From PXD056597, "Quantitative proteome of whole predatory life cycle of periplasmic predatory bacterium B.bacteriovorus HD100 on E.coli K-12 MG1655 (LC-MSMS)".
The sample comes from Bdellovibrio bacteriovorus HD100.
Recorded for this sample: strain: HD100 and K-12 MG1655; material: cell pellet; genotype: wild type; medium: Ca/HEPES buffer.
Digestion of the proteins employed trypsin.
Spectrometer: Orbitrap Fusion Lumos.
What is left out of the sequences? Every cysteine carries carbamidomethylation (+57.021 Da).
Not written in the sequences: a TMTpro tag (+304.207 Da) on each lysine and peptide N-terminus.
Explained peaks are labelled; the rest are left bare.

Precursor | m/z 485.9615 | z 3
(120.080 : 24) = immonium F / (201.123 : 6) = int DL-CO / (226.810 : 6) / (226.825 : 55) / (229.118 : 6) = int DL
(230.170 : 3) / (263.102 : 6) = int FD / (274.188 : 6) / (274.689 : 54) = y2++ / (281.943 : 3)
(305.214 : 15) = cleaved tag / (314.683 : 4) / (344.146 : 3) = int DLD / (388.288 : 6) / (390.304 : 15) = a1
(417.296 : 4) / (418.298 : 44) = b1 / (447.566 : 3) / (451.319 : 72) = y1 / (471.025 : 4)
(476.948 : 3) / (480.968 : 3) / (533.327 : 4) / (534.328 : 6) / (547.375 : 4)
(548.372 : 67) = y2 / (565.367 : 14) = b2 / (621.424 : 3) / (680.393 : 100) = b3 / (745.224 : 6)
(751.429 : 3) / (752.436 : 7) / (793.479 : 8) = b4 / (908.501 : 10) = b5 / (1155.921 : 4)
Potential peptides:
1) IFDLDPK: secure
Modifications: only the fixed ones
Molecular formula: C56[13C]14H112N10[15N]4O18
Theoretical neutral mass: 1454.8630 Da
Precursor error: -0.2 ppm
Matched intensity: 76%
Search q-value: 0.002
Taxon: Bdellovibrio bacteriovorus
Precursor neutral mass: 1454.863 Da
Order not shown by the fragments: none